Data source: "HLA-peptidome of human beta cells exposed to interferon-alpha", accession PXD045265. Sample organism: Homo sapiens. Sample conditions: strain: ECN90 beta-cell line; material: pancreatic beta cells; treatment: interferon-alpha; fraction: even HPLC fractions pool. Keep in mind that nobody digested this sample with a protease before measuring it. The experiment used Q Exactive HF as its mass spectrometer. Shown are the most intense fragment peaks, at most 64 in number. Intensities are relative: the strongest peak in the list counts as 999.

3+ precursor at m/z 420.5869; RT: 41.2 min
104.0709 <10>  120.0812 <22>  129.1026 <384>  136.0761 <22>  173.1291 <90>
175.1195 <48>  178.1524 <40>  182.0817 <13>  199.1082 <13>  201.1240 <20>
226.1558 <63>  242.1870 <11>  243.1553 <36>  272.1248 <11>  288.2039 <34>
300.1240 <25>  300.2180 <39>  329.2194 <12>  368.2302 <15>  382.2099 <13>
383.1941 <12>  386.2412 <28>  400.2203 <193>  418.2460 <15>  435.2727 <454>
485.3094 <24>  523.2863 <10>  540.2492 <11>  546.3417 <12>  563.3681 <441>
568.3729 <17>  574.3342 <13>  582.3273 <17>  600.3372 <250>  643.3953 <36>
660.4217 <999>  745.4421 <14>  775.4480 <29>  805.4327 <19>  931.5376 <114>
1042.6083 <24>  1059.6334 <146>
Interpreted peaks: 175.1195 is y1 | 288.2039 is y2 | 435.2727 is y3 | 563.3681 is y4 | 660.4217 is y5 | 775.4480 is y6 | 931.5376 is y8 | 1059.6334 is y9 | 201.1240 is b2 | 329.2194 is b3 | 386.2412 is b4 | 485.3094 is b5 | 243.1553 is b5^2+ | 600.3372 is b6 | 418.2460 is y3-NH3 | 546.3417 is y4-NH3 | 643.3953 is y5-NH3 | 1042.6083 is y9-NH3 | 368.2302 is b4-H2O | 582.3273 is b6-H2O | 173.1291 is a2 | 226.1558 is int PK | 242.1870 is int LK | 272.1248 is int GVD | 400.2203 is int KGVD | 120.0812 is imm. F
Shortlist: {"SLKGVDPKFLR": 0.99}
Theoretical neutral mass: 1258.7398 Da
Precursor mass error: -0.7 ppm
Intensity explained: 83%
Backbone bonds with an ion: 9 of 10
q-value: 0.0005
Source protein: Large ribosomal subunit protein eL29 (RPL29, P47914)
Position in protein: 31-41
Organism: Homo sapiens
Measured neutral mass: 1258.739 Da